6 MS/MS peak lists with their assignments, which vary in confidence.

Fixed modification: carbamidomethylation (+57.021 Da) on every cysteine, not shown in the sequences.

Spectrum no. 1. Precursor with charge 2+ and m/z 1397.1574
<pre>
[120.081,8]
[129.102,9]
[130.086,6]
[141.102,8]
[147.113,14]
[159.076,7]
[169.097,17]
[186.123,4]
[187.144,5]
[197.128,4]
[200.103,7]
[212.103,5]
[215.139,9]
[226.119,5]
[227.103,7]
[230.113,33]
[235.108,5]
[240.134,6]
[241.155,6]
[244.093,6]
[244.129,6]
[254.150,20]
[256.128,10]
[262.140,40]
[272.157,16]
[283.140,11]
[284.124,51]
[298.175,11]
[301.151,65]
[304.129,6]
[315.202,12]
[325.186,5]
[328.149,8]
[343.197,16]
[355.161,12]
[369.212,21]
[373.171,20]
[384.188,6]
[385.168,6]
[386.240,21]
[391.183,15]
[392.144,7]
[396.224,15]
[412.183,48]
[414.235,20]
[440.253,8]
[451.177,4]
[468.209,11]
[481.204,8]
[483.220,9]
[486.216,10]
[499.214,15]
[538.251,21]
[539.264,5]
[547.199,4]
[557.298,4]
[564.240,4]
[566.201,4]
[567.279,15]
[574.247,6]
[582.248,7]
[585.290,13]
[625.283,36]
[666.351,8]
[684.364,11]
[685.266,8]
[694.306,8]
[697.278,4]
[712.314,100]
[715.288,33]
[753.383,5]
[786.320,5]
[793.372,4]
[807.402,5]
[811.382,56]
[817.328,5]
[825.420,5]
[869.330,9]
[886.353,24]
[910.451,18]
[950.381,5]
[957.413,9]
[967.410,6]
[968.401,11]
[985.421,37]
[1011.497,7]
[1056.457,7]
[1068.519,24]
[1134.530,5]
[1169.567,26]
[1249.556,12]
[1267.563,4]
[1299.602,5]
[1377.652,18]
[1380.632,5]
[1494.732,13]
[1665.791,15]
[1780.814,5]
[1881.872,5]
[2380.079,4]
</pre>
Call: LTGAAPADQSTN[+0.9840]GNVPETGTVVSSFEDK
Confidence in the match: 98%
Matched peaks:
147.113,y1
262.140,y2
391.183,y3
538.251,y4
625.283,y5
712.314,y6
811.382,y7
910.451,y8
1011.497,y9
1068.519,y10
1169.567,y11
1494.732,y14
1665.791,y16
1780.814,y17
1881.872,y18
2380.079,y23
215.139,b2
272.157,b3
343.197,b4
414.235,b5
129.102,y1-H2O
130.086,y1-NH3
244.129,y2-H2O
373.171,y3-H2O
694.306,y6-H2O
793.372,y7-H2O
1377.652,y13-H2O
197.128,b2-H2O
254.150,b3-H2O
325.186,b4-H2O
396.224,b5-H2O
807.402,b9-H2O
1380.632,b15-H2O
187.144,a2
315.202,a4
386.240,a5
141.102,int AP-CO
159.076,int TG
169.097,int AP
200.103,int GAA
212.103,int TGA-H2O
227.103,int PE
230.113,int TGA
235.108,int SF
240.134,int AAP
244.093,int DQ
284.124,int PAD
301.151,int TGAA
328.149,int PET
355.161,int APAD
392.144,int FED
412.183,int PADQ
486.216,int PETGT
499.214,int PADQS
585.290,int PETGTV
120.081,imm. F

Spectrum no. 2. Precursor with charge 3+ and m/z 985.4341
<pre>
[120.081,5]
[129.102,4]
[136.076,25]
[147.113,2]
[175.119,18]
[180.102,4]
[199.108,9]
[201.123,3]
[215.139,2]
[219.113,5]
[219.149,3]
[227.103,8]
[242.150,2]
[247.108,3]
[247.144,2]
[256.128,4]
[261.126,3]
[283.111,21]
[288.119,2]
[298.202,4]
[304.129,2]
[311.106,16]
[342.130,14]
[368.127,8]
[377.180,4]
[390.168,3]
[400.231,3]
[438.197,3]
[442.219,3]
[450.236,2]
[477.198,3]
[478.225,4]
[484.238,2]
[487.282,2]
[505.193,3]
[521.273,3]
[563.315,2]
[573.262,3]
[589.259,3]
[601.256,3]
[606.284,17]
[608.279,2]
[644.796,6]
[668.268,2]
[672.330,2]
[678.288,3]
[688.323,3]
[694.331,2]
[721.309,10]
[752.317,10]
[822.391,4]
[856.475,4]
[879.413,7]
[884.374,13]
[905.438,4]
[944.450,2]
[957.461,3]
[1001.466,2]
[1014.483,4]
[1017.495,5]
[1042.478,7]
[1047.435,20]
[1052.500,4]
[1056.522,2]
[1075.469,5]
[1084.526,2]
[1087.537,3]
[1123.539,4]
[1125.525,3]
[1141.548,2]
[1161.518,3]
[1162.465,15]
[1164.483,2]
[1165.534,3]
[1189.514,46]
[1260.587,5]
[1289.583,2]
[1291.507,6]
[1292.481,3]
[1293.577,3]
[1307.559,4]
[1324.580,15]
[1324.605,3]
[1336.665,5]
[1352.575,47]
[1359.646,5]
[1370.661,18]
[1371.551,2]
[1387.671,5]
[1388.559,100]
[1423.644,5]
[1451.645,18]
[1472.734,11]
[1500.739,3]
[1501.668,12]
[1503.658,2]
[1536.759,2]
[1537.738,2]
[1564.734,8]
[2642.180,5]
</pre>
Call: M[+15.9949]YGPMRPPENYVIPEDYYDQTSDR isolated at M+2
Confidence in the match: 99%
Matched peaks:
175.119,y1
377.180,y3
478.225,y4
606.284,y5
721.309,y6
884.374,y7
1047.435,y8
1162.465,y9
1291.507,y10
1388.559,y11
2642.180,y22
311.106,b2
368.127,b3
752.317,b6
1075.469,b9
1189.514,b10
1352.575,b11
1451.645,b12
1564.734,b13
589.259,y5-NH3
247.108,b2-CH4SO
304.129,b3-CH4SO
688.323,b6-CH4SO
1500.739,b13-CH4SO
822.391,b14-H2O^2+
283.111,a2
1161.518,a10
1324.580,a11
1423.644,a12
199.108,int PE-CO
227.103,int PE
342.130,int PED
438.197,int PPEN
442.219,int GPMR
505.193,int PEDY
136.076,imm. Y

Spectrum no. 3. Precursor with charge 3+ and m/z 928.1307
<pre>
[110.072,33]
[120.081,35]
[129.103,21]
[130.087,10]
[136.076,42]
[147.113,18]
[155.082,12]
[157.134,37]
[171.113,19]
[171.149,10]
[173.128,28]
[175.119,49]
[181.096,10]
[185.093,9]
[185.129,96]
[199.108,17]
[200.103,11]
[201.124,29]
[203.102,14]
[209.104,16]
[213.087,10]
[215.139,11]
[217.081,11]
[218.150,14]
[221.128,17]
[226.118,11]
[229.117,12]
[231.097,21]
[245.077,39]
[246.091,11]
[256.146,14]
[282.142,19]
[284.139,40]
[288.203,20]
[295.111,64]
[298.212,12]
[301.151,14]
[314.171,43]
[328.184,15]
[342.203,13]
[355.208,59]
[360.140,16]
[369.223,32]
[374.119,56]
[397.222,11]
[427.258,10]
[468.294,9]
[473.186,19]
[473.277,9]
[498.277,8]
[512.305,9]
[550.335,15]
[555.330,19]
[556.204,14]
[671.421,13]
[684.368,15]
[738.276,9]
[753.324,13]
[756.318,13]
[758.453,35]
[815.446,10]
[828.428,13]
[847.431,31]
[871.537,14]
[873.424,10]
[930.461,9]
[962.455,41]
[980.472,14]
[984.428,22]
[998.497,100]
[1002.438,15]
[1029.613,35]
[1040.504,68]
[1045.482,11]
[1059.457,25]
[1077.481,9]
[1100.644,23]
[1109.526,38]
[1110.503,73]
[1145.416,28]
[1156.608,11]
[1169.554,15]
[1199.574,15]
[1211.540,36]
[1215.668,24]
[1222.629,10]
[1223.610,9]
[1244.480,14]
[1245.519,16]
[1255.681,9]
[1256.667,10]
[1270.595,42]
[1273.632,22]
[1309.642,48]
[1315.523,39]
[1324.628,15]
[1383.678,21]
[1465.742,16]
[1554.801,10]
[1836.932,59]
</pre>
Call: IAIPTTSGTGSETTGVSIFDYESIHAK
Confidence in the match: 99%
Matched peaks:
147.113,y1
218.150,y2
355.208,y3
468.294,y4
555.330,y5
684.368,y6
847.431,y7
962.455,y8
1109.526,y9
1309.642,y11
1465.742,y13
185.129,b2
298.212,b3
129.103,y1-H2O
130.087,y1-NH3
201.124,y2-NH3
157.134,a2
110.072,imm. H
120.081,imm. F
136.076,imm. Y

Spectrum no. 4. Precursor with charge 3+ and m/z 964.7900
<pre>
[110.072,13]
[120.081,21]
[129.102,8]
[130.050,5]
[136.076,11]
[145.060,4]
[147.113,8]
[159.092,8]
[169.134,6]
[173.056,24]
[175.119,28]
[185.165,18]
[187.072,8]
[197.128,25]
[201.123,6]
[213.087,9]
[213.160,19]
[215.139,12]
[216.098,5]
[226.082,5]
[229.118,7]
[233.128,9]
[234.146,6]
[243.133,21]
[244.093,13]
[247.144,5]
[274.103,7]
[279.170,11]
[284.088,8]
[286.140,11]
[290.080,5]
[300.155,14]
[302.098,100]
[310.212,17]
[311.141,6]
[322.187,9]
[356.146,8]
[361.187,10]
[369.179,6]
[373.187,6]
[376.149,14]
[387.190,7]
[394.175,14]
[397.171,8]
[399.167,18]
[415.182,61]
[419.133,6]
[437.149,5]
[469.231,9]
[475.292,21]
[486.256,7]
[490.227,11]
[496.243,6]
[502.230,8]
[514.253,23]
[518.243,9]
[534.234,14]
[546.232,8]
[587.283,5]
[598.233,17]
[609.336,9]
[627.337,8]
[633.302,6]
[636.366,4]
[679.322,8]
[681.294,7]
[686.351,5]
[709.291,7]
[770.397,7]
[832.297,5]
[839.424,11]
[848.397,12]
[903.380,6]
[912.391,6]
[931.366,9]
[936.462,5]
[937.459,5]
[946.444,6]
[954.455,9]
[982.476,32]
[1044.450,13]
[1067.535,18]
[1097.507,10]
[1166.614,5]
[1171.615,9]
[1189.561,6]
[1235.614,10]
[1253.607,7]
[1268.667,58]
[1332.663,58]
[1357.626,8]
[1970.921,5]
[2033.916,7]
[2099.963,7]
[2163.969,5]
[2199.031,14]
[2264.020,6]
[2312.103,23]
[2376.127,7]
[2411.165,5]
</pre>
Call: DGELVLVEFCEEHPPLISQVGM[+15.9949]CSK isolated at M+3
Confidence in the match: 99%
Matched peaks:
147.113,y1
234.146,y2
394.175,y3
598.233,y5
912.391,y8
1235.614,y11
1332.663,y12
2163.969,y18
2376.127,y20
173.056,b2
302.098,b3
415.182,b4
514.253,b5
627.337,b6
129.102,y1-H2O
534.234,y5-CH4SO
633.302,y6-CH4SO
848.397,y8-CH4SO
1171.615,y11-CH4SO
1268.667,y12-CH4SO
1970.921,y17-CH4SO
2099.963,y18-CH4SO
2199.031,y19-CH4SO
2312.103,y20-CH4SO
2411.165,y21-CH4SO
284.088,b3-H2O
397.171,b4-H2O
496.243,b5-H2O
145.060,a2
274.103,a3
387.190,a4
486.256,a5
300.155,int GEL
437.149,int EFC
110.072,imm. H
120.081,imm. F

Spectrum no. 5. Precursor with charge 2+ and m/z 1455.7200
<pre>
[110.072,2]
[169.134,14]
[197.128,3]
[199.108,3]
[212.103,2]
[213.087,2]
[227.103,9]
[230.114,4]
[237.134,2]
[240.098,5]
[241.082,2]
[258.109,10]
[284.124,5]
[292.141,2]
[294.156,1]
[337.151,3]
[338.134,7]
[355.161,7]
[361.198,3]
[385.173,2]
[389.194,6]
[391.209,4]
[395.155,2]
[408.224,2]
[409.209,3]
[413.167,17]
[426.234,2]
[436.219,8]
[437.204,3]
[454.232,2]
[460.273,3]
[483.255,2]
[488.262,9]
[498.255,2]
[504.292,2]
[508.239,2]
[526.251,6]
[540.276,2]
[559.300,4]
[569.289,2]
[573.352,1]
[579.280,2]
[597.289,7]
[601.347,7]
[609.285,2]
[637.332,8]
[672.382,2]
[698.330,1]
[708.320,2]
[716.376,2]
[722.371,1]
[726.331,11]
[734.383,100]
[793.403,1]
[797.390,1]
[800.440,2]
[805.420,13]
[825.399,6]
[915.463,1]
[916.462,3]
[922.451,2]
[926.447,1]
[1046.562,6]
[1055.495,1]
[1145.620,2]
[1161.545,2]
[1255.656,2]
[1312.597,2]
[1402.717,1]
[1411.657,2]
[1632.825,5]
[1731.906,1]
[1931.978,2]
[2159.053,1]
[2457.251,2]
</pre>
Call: QEPVPEGELAEVTEEQVLQAPPGHVLD
Confidence in the match: 99%
Matched peaks:
483.255,y4
540.276,y5
637.332,y6
734.383,y7
805.420,y8
1046.562,y10
1145.620,y11
1402.717,y13
1632.825,y15
1731.906,y16
1931.978,y18
2457.251,y23
258.109,b2
355.161,b3
454.232,b4
716.376,y7-H2O
915.463,y9-H2O
916.462,y9-NH3
922.451,y17-NH3^2+
240.098,b2-H2O
241.082,b2-NH3
337.151,b3-H2O
338.134,b3-NH3
436.219,b4-H2O
437.204,b4-NH3
1161.545,b11-H2O
2159.053,b20-H2O
230.114,a2
426.234,a4
169.134,int PV-CO
197.128,int PV
199.108,int EP-CO
227.103,int EP
237.134,int HV
284.124,int PEG
292.141,int PGH
294.156,int GHV
389.194,int PPGH
391.209,int PGHV
413.167,int PEGE
488.262,int PPGHV
504.292,int PGHVL
526.251,int PEGEL
597.289,int PEGELA
601.347,int PPGHVL
609.285,int PVPEGE
110.072,imm. H

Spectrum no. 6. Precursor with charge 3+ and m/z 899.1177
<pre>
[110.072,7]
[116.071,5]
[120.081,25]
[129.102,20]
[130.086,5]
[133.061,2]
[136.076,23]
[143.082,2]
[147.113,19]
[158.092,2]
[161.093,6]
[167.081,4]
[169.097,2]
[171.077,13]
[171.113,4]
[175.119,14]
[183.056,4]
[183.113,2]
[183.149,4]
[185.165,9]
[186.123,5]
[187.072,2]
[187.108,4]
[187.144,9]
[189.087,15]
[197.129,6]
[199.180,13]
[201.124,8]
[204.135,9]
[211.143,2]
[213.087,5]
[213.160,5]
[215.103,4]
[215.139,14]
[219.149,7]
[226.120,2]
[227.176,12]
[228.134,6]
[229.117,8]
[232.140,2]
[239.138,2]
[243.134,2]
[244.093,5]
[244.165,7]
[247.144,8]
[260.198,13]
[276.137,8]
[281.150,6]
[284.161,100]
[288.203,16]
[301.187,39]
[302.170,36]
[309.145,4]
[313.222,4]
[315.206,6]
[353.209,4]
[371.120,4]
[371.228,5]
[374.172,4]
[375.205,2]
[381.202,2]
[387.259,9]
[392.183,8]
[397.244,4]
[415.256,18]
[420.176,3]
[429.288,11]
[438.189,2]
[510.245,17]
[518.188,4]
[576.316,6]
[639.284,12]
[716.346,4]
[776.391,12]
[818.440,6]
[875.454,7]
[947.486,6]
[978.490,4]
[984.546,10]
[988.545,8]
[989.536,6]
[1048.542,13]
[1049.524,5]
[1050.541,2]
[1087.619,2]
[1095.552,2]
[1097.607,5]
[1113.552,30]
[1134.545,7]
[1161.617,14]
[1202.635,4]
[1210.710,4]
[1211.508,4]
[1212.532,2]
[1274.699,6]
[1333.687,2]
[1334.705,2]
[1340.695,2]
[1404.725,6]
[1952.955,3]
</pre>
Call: STLLVDN[+0.9840]GTFNEELLTEELM[+15.9949]KPGK
Confidence in the match: 65%
Other possibilities: STLLVDNGTFN[+0.9840]EELLTEELM[+15.9949]KPGK (20%)
Matched peaks (first sequence):
147.113,y1
204.135,y2
301.187,y3
429.288,y4
576.316,y5
818.440,y7
947.486,y8
1048.542,y9
1161.617,y10
1274.699,y11
189.087,b2
302.170,b3
415.256,b4
1049.524,b10
129.102,y1-H2O
130.086,y1-NH3
186.123,y2-H2O
187.108,y2-NH3
1210.710,y11-CH4SO
171.077,b2-H2O
284.161,b3-H2O
397.244,b4-H2O
161.093,a2
387.259,a4
185.165,int LV-CO
187.144,int TL-CO
197.129,int TL-H2O
199.180,int LL-CO
213.160,int LV
215.103,int VD
215.139,int TL
227.176,int LL
243.134,int EL
244.093,int NE
276.137,int M[+15.9949]K
120.081,imm. F

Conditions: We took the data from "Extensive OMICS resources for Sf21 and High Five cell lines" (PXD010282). Species in the dataset: Spodoptera frugiperda and Trichoplusia ni. Proteins were subjected to digestion with trypsin. Charge deconvolution was applied to those fragments whose charge was readable.